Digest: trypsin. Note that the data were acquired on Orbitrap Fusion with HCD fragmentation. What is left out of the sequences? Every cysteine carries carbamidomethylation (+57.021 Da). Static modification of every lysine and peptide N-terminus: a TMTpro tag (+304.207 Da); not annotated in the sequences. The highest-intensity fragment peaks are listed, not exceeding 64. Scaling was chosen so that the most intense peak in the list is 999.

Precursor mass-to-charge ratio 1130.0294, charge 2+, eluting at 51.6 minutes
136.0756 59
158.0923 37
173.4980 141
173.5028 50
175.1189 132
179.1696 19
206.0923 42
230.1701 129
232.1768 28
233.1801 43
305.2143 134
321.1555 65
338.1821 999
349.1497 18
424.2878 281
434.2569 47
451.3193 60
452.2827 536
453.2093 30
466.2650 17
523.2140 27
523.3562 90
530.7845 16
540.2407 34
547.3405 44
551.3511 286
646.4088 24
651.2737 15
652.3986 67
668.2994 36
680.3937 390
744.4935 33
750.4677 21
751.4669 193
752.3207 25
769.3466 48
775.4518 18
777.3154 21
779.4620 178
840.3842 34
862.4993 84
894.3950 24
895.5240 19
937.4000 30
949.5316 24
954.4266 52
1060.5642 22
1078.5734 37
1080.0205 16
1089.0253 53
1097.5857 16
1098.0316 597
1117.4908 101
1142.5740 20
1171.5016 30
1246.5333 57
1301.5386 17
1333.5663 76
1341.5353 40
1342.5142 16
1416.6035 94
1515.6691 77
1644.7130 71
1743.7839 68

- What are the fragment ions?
  175.1189 -> y1, 338.1821 -> y2, 453.2093 -> y3, 540.2407 -> y4, 668.2994 -> y5, 769.3466 -> y6, 840.3842 -> y7, 954.4266 -> y8, 1117.4908 -> y9, 1246.5333 -> y10, 1333.5663 -> y11, 452.2827 -> b1, 551.3511 -> b2, 680.3937 -> b3, 779.4620 -> b4, 1142.5740 -> b7, 158.0923 -> y1-NH3, 321.1555 -> y2-NH3, 523.2140 -> y4-NH3, 651.2737 -> y5-NH3, 752.3207 -> y6-NH3, 937.4000 -> y8-NH3, 1416.6035 -> y12-CH4SO, 1515.6691 -> y13-CH4SO, 1644.7130 -> y14-CH4SO, 1743.7839 -> y15-CH4SO, 862.4993 -> b5-CH4SO, 949.5316 -> b6-CH4SO, 1078.5734 -> b7-CH4SO, 424.2878 -> a1, 523.3562 -> a2, 652.3986 -> a3, 751.4669 -> a4, 1098.0316 -> prec-CH4SO++, 349.1497 -> int YNA, 136.0756 -> Imm-Y, 305.2143 -> intact tag

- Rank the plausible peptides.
  1. FVEVM(+15.99)SEYNATQSDYR	confident

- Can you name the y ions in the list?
  y1, y2, y3, y4, y5, y6, y7, y8, y9, y10 and y11.

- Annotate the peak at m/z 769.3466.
  The m/z 769.3466 peak is y6, meaning the last 6 residues (TQSDYR), charge 1+.

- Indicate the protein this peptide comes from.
  Syntaxin-1A (Stx1a, P32851), residues 127 to 142.